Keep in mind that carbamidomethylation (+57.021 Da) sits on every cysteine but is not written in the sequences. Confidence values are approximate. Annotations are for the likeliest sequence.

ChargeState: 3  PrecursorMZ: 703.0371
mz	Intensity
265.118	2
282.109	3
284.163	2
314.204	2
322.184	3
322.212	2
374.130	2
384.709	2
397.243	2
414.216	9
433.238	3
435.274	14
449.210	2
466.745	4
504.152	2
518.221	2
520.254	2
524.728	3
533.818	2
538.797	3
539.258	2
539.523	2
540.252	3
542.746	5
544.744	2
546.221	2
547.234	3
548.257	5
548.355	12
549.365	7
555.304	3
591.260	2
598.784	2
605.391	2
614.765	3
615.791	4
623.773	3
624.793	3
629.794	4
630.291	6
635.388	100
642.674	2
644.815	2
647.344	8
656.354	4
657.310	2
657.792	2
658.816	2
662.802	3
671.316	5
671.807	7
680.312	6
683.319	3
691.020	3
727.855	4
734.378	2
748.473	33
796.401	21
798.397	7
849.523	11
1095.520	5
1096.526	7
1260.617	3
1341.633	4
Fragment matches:
- 322.18: y2+ +FR
- 435.27: y3+ +L
- 548.36: y4+ +I
- 635.39: y5+ +S
- 748.47: y6+ +I
- 849.52: y7+ +T
- 656.35: y11++
- 414.22: b3+ +YLH
- 683.32: b6+ +PDG
- 796.40: b7+ +L
- 1095.52: b10+ +PSD
- 548.26: b10++
- 629.79: b11++ +Y
- 680.31: b12++ +T
- 555.30: y9-H2O++
- 647.34: y11-H2O++
- 539.26: b10-H2O++
- 1341.63: b12-H2O+
- 671.32: b12-H2O++
- 727.86: b13-H2O++
- 265.12: YT internal
- 630.29: b11++ iso1
Candidate: YLHPDGLPSDYTISILFR
P(correct): 0.99
Lower-ranked matches: none in contention
PTMs: none | Theoretical neutral mass: 2106.0786 Da | Error: +5.2 ppm | Bond coverage: 10 of 17 | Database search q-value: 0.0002 | Precursor neutral mass: 2106.089 Da | Residues the ladder does not order: Y1-H3, P4-G6, P8-D10, F17-R18

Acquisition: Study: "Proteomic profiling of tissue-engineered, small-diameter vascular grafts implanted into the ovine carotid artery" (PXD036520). The specimen is from Ovis aries. Peptides were generated by digestion with trypsin. Spectra from timsTOF Pro.